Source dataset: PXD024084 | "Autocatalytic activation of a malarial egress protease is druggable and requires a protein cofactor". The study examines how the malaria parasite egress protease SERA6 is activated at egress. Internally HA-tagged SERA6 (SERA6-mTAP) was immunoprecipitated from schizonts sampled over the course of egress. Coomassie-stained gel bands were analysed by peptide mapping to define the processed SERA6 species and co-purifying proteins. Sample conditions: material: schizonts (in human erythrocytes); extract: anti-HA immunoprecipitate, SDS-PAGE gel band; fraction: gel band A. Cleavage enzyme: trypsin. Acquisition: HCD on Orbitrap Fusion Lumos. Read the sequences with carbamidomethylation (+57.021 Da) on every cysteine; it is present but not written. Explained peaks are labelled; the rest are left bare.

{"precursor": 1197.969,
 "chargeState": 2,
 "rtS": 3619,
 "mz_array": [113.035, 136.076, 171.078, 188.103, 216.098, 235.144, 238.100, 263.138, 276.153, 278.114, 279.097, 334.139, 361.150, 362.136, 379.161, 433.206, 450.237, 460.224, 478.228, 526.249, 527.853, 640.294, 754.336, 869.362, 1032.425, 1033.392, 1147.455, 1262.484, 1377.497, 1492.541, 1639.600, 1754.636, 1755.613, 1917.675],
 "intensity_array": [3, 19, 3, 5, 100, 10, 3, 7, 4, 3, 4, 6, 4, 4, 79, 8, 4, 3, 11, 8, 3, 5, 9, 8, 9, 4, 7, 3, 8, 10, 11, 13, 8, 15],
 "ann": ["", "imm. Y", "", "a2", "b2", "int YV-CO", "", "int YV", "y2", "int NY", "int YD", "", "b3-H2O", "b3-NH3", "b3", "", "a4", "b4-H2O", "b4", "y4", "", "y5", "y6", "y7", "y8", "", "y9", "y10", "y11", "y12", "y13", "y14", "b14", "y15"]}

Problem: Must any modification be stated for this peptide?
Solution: No.

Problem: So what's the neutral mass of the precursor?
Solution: Neutral mass = 2 × (m/z − 1.00728) = 2393.923 Da.

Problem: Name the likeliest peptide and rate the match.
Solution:
1) TNYVYDFDDDDYDNNSYEK (90%)